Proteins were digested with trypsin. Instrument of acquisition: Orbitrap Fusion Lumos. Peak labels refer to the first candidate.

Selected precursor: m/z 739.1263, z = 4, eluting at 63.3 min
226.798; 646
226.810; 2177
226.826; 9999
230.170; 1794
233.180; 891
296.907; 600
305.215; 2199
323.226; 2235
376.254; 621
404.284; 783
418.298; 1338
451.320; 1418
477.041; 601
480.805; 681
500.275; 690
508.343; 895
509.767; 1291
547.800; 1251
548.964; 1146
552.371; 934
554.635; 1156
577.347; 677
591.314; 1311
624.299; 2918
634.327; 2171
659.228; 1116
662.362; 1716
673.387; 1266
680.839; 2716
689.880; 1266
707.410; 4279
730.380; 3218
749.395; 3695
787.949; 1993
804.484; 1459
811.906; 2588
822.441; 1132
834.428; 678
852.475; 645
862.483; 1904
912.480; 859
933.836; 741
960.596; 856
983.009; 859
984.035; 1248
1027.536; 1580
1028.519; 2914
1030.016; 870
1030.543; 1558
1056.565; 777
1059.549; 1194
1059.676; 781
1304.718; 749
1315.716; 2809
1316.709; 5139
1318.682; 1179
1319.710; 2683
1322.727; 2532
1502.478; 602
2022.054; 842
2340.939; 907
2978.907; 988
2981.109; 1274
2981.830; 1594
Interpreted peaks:
| m/z | ion |
|---|---|
| 662.362 | y6 |
| 749.395 | y7 +S |
| 862.483 | y8 +I |
| 500.275 | y9++ +H |
| 1056.565 | y10 +G |
| 376.254 | b1 +(tmtpro)-A |
| 509.767 | b6++ |
| 624.299 | b9++ +GGD |
| 680.839 | b10++ +L |
| 730.380 | b11++ +V |
| 811.906 | b12++ +Y |
| 305.215 | intact tag |
Hits:
1. (tmtpro)-ARNEQDGGDLVYFQGHISPGVYAR (confidence 0.90)
Modifications: a TMTpro tag on the N-terminus
Molecular formula: C124[13C]7H198N36[15N]2O40
Calculated monoisotopic mass: 2952.4803 Da
Mass error: -1.4 ppm
Intensity explained: 23%